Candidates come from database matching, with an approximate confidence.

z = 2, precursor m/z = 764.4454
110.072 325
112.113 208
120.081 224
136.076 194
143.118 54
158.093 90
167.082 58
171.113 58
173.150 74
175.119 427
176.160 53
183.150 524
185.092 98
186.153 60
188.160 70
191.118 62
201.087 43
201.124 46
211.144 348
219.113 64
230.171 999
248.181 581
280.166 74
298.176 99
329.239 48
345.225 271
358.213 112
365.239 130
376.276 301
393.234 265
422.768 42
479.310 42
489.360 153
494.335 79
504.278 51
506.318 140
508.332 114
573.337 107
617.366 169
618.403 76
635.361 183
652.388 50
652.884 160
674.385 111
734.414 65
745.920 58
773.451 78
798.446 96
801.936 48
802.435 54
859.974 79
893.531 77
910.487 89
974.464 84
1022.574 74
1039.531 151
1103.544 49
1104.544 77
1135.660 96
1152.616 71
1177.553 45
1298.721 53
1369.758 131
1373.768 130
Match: [TMT6plex]-YLEQFEIK[TMT6plex]
ID confidence: 99%
Close rivals: -
Formula: C67[13C]8H116N12[15N]2O19
Monoisotopic mass: 1526.8750 Da
Matched intensity: 36%
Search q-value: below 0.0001
Taxon: Synechococcus elongatus
Order taken from the database: Q4-F5
Explained peaks: 230.17 is whole tag, 376.28 is y(1), 393.23 is b(1), 120.08 is imm F, 136.08 is imm Y, 635.36 is b(3), 489.36 is y(2), 1039.53 is b(6), 506.32 is b(2), 365.24 is a(1), 1135.66 is y(7), 910.49 is b(5), 893.53 is y(5), 618.40 is y(3), 1022.57 is y(6), 1152.62 is b(7)

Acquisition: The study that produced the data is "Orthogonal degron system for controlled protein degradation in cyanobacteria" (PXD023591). The sample was prepared from Synechococcus elongatus PCC 7942 = FACHB-805. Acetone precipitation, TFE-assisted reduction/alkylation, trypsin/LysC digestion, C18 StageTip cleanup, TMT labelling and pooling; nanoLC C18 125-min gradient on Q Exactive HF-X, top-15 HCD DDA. Conditions of this sample: strain: PCC 7942; method: TMT labelling, nanoLC-MS/MS Q Exactive HF-X, HCD DDA; mixed conditions: uninduced, 2 h induced, 4 h induced degron system (3 replicates each). For digestion, trypsin was used.